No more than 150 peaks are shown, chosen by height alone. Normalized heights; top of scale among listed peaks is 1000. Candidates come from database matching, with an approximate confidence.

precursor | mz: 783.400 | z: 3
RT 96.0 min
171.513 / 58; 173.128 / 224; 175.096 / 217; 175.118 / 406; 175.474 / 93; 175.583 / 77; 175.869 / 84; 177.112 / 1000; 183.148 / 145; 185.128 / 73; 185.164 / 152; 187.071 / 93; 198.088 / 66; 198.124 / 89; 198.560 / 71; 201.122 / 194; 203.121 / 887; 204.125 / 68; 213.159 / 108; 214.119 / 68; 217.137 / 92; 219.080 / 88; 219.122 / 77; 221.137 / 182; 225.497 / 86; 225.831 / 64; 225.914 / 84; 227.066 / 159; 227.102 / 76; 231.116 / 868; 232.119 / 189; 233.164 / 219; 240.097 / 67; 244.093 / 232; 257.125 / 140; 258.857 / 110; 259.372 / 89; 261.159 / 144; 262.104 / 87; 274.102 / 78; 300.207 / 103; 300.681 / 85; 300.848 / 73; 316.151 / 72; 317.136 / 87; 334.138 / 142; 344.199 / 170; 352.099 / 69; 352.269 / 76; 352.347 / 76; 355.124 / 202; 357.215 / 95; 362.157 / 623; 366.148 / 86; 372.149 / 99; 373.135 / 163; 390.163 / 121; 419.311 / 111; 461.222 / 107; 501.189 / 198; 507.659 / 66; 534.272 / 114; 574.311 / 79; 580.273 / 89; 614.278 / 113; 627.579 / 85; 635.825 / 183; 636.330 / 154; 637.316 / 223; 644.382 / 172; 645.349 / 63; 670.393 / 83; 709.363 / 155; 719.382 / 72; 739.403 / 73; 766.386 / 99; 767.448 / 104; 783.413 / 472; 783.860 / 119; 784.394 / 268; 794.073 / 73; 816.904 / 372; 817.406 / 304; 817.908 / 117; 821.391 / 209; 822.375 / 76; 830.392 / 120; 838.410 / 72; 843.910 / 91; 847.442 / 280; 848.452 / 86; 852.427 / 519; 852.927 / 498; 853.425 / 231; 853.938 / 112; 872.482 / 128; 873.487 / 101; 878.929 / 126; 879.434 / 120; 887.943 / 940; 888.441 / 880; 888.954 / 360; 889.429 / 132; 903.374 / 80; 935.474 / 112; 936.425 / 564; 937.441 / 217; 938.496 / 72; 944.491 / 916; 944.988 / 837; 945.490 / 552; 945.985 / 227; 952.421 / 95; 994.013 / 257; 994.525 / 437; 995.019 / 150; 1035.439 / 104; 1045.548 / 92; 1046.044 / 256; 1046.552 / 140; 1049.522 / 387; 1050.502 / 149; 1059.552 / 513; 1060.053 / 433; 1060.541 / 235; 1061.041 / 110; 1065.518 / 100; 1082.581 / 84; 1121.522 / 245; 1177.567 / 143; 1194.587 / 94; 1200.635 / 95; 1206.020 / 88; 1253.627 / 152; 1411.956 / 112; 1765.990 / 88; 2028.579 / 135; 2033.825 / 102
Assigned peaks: 175.12 -> y1, 185.13 -> int(LA), 185.16 -> int(VL-28), 203.12 -> a2, 204.13 -> a2 iso1, 213.16 -> int(VL), 231.12 -> b2, 232.12 -> b2 iso1, 344.20 -> int(MVL), 357.22 -> int(LAAT), 362.16 -> b3, 461.22 -> b4, 574.31 -> b5, 635.83 -> y10^2+, 636.33 -> y10^2+ iso1, 644.38 -> y5, 645.35 -> b6, 709.36 -> y11^2+, 766.39 -> y12^2+, 816.90 -> y13^2+, 817.41 -> y13^2+ iso1, 817.91 -> y13^2+ iso2, 843.91 -> y14-17^2+, 852.43 -> y14^2+, 852.93 -> y14^2+ iso1, 853.43 -> y14^2+ iso2, 872.48 -> y7, 873.49 -> y7 iso1, 878.93 -> y15-18^2+, 879.43 -> y15-18^2+ iso1, 887.94 -> y15^2+, 888.44 -> y15^2+ iso1, 935.47 -> y16-18^2+, 944.49 -> y16^2+, 944.99 -> y16^2+ iso1, 945.49 -> y16^2+ iso2, 945.99 -> y16^2+ iso3, 994.01 -> y17^2+, 1059.55 -> y18^2+, 1060.05 -> y18^2+ iso1, 1060.54 -> b10-18, 1253.63 -> y10-17
Proposed peptides:
#1 MVMVLAATNFPWDIDEALRR (prob. 0.99)
PTMs: none | Molecular formula: C105H166N28O29S2 | Calculated monoisotopic mass: 2347.1817 Da | Share of listed intensity explained: 49% | Precursor neutral mass: 2347.178 Da | Stretches of unproven order: M1-V2, P11-D13, I14-D15, E16-R19

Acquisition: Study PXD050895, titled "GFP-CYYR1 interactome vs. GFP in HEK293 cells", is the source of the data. Sample: Homo sapiens. Sample details: strain: HEK293; material: cell lysate; extract: GFP-Trap affinity pull-down. Protease: trypsin. Mass spectrometer: Q Exactive HF-X. Fragmentation method: HCD.